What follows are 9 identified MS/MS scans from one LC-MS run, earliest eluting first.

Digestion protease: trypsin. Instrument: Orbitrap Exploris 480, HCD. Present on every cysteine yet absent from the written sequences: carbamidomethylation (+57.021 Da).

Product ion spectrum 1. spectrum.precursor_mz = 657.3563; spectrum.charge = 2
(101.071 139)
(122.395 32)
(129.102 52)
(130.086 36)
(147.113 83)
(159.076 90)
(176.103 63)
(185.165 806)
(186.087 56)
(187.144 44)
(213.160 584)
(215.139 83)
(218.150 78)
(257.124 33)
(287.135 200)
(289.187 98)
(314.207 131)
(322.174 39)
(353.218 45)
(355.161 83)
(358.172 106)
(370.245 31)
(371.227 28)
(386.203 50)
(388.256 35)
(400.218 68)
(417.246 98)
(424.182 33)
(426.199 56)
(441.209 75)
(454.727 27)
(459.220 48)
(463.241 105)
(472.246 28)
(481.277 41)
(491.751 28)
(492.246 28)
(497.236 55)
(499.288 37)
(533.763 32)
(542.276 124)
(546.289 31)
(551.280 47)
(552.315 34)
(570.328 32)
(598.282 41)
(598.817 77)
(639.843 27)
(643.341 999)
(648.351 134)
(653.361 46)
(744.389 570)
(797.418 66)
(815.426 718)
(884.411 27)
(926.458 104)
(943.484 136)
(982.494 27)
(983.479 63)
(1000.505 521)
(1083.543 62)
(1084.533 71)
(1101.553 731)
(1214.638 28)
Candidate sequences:
1) VLTGQATPEQAAK, 99%
Fragment assignments: imm. Q at 101.071; y1-H2O at 129.102; y1-NH3 at 130.086; y1 at 147.113; internal-TG at 159.076; a2 at 185.165; internal-GQ at 186.087; internal-LT-CO at 187.144; b2 at 213.160; internal-LT at 215.139; y2 at 218.150; internal-GQA at 257.124; internal-TGQ at 287.135; y3 at 289.187; b3 at 314.207; y6²⁺ at 322.174; b4-H2O at 353.218; internal-PEQ at 355.161; internal-TGQA at 358.172; b4 at 371.227; y4-NH3 at 400.218; y4 at 417.246; internal-PEQA at 426.199; y9-H2O²⁺ at 463.241; y9²⁺ at 472.246; b5-H2O at 481.277; y10-H2O²⁺ at 491.751; y10-NH3²⁺ at 492.246; internal-PEQAA at 497.236; b5 at 499.288; y11-H2O²⁺ at 542.276; y5 at 546.289; y11²⁺ at 551.280; b6-H2O at 552.315; b6 at 570.328; y12-H2O²⁺ at 598.817; y6 at 643.341; prec-H2O²⁺ at 648.351; b7-H2O at 653.361; y7 at 744.389; y8-H2O at 797.418; y8 at 815.426; y9-NH3 at 926.458; y9 at 943.484; y10-H2O at 982.494; y10-NH3 at 983.479; y10 at 1000.505; y11-H2O at 1083.543; y11-NH3 at 1084.533; y11 at 1101.553; y12 at 1214.638

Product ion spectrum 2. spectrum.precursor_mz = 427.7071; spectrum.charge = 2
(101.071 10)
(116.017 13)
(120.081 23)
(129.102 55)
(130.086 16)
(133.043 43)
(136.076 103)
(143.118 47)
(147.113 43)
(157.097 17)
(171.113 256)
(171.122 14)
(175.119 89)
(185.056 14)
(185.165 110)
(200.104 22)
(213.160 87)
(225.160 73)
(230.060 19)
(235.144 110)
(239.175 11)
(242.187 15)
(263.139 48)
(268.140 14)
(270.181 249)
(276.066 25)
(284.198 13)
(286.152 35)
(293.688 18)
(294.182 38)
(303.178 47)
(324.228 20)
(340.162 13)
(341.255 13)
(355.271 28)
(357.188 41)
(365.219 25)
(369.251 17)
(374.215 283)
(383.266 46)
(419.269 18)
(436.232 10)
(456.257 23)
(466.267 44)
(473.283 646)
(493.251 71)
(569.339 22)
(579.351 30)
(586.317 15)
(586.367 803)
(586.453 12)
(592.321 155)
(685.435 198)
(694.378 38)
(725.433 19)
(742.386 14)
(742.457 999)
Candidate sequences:
1) CDLTAFK, 90%
Fragment assignments: imm. F at 120.081; y1-H2O at 129.102; y1-NH3 at 130.086; a1 at 133.043; y1 at 147.113; b2 at 276.066; y2 at 294.182; y3 at 365.219; y4 at 466.267; y5 at 579.351; y6 at 694.378

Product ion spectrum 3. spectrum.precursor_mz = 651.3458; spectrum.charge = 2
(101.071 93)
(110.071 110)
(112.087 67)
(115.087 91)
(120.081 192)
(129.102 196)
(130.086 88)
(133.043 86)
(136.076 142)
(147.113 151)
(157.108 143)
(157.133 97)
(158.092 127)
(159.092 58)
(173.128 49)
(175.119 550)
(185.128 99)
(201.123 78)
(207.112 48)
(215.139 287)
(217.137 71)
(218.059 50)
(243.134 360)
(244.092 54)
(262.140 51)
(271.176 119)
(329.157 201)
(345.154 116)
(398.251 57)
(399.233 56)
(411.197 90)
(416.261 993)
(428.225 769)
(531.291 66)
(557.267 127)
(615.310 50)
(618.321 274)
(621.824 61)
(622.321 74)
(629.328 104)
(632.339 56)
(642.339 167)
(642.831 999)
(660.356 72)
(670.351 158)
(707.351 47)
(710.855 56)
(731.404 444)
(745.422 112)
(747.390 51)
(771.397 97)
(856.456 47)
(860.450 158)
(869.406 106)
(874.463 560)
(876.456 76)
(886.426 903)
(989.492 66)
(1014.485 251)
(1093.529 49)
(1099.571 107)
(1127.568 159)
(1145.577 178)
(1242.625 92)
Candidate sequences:
1) RGVDEITDQLR, 99%
Fragment assignments: imm. Q at 101.071; imm. R-NH3 at 112.087; y1-H2O at 157.108; y1-NH3 at 158.092; y1 at 175.119; internal-IT at 215.139; internal-EI at 243.134; internal-DQ at 244.092; y2-NH3 at 271.176; y3-H2O at 398.251; y3-NH3 at 399.233; b4-NH3 at 411.197; y3 at 416.261; b4 at 428.225; y4 at 531.291; b5 at 557.267; y5-NH3 at 615.310; y5 at 632.339; prec-H2O²⁺ at 642.339; prec-NH3²⁺ at 642.831; b6 at 670.351; y6 at 745.422; b7 at 771.397; y7-H2O at 856.456; b8-NH3 at 869.406; y7 at 874.463; b8 at 886.426; y8 at 989.492; b9 at 1014.485; a10 at 1099.571; b10 at 1127.568; y10 at 1145.577

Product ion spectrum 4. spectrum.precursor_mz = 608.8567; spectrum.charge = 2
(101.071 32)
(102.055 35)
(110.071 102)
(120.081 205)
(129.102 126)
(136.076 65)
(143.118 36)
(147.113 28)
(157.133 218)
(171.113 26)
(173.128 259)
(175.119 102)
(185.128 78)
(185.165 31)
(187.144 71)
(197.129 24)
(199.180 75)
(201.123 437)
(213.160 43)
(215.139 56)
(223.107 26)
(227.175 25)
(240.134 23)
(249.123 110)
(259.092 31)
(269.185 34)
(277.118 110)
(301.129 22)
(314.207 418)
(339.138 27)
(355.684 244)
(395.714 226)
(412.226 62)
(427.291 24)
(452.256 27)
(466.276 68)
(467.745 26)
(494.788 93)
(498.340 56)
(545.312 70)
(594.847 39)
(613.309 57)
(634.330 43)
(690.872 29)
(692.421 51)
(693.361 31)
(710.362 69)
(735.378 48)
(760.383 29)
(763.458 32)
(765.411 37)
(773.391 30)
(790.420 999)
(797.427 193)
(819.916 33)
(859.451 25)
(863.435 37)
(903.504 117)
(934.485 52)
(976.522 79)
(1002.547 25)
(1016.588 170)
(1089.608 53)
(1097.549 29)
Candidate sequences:
1) TVLIPFENKR, 99%
Fragment assignments: imm. E at 102.055; imm. F at 120.081; a2 at 173.128; y1 at 175.119; internal-VL-CO at 185.165; internal-LI-CO at 199.180; b2 at 201.123; internal-VL at 213.160; internal-LI at 227.175; internal-FE-CO at 249.123; internal-FE at 277.118; b3 at 314.207; y6²⁺ at 395.714; b4 at 427.291; y7²⁺ at 452.256; y5 at 693.361; y6-NH3 at 773.391; y6 at 790.420; y7 at 903.504; y8 at 1016.588

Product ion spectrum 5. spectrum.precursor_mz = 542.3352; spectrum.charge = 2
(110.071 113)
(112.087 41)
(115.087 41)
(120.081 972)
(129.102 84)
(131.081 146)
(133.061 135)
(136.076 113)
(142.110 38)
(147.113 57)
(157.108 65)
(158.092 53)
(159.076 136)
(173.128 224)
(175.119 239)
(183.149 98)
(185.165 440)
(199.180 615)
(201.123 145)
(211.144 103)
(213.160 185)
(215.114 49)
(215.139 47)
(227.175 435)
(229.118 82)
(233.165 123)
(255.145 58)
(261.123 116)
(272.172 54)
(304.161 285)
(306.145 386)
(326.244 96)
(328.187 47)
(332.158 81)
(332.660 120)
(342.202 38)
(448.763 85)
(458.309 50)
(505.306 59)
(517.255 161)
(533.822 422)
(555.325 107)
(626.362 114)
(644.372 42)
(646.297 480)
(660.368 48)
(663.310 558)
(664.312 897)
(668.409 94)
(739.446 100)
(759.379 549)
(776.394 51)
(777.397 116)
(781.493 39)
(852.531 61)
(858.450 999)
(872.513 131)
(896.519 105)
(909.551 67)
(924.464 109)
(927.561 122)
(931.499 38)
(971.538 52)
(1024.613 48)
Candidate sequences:
1) RGLIGEIIGR, 90%
Fragment assignments: imm. R-NH3 at 112.087; y1-H2O at 157.108; y1-NH3 at 158.092; y1 at 175.119; y2-NH3 at 215.114; y4 at 458.309; prec-NH3²⁺ at 533.822; b6 at 626.362; y6 at 644.372; b7 at 739.446; b8 at 852.531; b9 at 909.551; y9 at 927.561
Probably mixed in: IIVIEMNPR, charge 2, m/z 542.81; its peaks: b2 at 227.175; y2 at 272.172; b3 at 326.244; y4 at 517.255; y5 at 646.297; y6 at 759.379; y7 at 858.450; y8 at 971.538

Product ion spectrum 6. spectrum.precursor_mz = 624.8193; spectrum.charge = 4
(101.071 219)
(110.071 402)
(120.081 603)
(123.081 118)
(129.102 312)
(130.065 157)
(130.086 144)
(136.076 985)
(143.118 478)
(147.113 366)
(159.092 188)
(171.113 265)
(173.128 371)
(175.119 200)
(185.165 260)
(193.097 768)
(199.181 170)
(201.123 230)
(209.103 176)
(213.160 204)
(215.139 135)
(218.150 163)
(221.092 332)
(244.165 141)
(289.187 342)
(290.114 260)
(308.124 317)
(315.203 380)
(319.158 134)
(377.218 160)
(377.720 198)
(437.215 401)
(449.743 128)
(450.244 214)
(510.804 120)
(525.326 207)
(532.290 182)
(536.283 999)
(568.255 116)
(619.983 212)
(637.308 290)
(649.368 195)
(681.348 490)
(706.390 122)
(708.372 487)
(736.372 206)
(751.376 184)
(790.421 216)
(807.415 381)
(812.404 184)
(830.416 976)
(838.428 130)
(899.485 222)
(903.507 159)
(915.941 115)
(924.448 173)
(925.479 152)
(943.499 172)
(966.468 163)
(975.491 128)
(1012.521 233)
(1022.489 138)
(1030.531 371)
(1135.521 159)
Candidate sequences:
1) HAVEVLGSDNILLCHATSTYPAK, 99%
Fragment assignments: imm. H at 110.071; y1-H2O at 129.102; y1-NH3 at 130.086; imm. Y at 136.076; y1 at 147.113; y2-NH3 at 201.123; b2 at 209.103; y2 at 218.150; y3 at 315.203; b4 at 437.215; b5 at 536.283; b6 at 649.368; y12²⁺ at 681.348; b7 at 706.390; y8 at 838.428; y17-NH3²⁺ at 915.941; y17²⁺ at 924.448; y9 at 975.491; b10 at 1022.489; y19²⁺ at 1030.531; y10 at 1135.521

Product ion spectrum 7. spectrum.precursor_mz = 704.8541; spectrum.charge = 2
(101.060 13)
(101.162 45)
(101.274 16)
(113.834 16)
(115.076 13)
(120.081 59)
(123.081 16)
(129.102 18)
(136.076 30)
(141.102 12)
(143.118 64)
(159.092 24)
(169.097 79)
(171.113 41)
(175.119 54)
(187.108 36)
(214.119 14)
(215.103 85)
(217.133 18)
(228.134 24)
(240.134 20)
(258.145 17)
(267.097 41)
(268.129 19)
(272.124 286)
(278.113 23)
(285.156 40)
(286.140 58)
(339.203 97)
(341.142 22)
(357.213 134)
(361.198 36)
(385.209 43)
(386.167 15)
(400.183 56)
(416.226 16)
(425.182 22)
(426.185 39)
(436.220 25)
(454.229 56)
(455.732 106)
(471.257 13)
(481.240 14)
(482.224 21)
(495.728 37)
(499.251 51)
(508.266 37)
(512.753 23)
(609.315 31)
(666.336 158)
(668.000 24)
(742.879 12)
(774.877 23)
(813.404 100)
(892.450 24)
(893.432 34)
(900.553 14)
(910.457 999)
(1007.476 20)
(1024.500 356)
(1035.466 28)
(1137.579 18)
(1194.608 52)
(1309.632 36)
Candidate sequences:
1) VDGLNPFGTFWR, 99%
Fragment assignments: imm. F at 120.081; internal-GL-CO at 143.118; imm. W at 159.092; internal-GL at 171.113; y1 at 175.119; a2 at 187.108; b2 at 215.103; internal-LN at 228.134; b3 at 272.124; internal-GLN at 285.156; internal-DGL at 286.140; a4 at 357.213; y2 at 361.198; b4 at 385.209; internal-DGLN at 400.183; y7²⁺ at 455.732; a5 at 471.257; b5-H2O at 481.240; b5-NH3 at 482.224; b5 at 499.251; y3 at 508.266; y8²⁺ at 512.753; y4 at 609.315; y5 at 666.336; y6 at 813.404; y7-H2O at 892.450; y7-NH3 at 893.432; y7 at 910.457; y8-NH3 at 1007.476; y8 at 1024.500; y9 at 1137.579; y10 at 1194.608; y11 at 1309.632

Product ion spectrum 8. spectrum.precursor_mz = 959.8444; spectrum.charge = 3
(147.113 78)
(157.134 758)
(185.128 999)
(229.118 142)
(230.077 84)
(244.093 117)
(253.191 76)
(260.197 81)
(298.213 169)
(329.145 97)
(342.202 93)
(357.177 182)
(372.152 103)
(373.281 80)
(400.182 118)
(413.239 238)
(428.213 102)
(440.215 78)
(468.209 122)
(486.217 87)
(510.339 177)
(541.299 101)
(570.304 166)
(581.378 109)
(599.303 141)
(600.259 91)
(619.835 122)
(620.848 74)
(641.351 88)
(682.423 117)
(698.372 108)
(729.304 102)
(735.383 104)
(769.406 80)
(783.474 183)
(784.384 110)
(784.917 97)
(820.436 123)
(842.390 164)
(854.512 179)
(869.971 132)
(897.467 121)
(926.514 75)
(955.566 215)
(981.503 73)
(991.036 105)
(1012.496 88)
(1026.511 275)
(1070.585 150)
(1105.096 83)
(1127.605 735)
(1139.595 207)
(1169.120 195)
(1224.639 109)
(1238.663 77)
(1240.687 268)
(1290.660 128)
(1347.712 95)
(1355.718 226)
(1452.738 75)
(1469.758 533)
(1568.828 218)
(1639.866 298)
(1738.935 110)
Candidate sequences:
1) ALLDQGADIEIVAVNDLGDTATTAHLLK, 99%
Fragment assignments: y1 at 147.113; a2 at 157.134; b2 at 185.128; internal-LD at 229.118; internal-ND at 230.077; internal-DQ at 244.093; y2 at 260.197; b3 at 298.213; internal-VND at 329.145; internal-LLD at 342.202; internal-LDQ at 357.177; internal-DQGA at 372.152; y3 at 373.281; internal-AVND at 400.182; b4 at 413.239; y4 at 510.339; b5 at 541.299; y5 at 581.378; y12²⁺ at 620.848; y6 at 682.423; y14²⁺ at 735.383; y7 at 783.474; b8 at 784.384; y15²⁺ at 784.917; y16²⁺ at 820.436; y8 at 854.512; y17²⁺ at 869.971; b9 at 897.467; y18²⁺ at 926.514; y9 at 955.566; y19²⁺ at 991.036; b10 at 1026.511; y10 at 1070.585; y21²⁺ at 1105.096; y11 at 1127.605; b11 at 1139.595; y23²⁺ at 1169.120; y24-NH3²⁺ at 1224.639; b12 at 1238.663; y12 at 1240.687; y25²⁺ at 1290.660; y13 at 1355.718; y14-NH3 at 1452.738; y14 at 1469.758; y15 at 1568.828; y16 at 1639.866; y17 at 1738.935

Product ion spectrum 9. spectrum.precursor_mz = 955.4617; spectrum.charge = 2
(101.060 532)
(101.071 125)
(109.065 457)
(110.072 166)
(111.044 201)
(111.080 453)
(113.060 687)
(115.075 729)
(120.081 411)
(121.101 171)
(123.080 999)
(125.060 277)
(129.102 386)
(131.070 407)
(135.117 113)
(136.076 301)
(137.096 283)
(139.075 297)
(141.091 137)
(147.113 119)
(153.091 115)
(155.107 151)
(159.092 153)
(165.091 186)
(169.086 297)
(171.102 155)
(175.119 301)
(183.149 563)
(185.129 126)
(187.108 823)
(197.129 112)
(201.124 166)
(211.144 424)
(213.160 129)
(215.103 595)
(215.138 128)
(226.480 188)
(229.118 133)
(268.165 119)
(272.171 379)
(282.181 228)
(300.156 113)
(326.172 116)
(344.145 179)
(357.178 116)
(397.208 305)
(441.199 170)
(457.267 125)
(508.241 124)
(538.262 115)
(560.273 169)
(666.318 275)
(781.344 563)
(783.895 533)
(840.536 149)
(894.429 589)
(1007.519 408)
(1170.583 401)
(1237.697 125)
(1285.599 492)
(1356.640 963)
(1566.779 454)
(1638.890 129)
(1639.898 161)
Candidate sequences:
1) DVEPIADYLIDQFSER, 99%
Fragment assignments: imm. Q at 101.071; imm. F at 120.081; imm. Y at 136.076; y1 at 175.119; a2 at 187.108; b2 at 215.103; internal-PIA at 282.181; internal-IAD at 300.156; internal-VEP at 326.172; b3 at 344.145; internal-IDQ at 357.178; internal-PIAD at 397.208; b4 at 441.199; y4 at 538.262; internal-PIADY at 560.273; y5 at 666.318; y6 at 781.344; y13²⁺ at 783.895; y7 at 894.429; y8 at 1007.519; y9 at 1170.583; y10 at 1285.599; y11 at 1356.640; y13 at 1566.779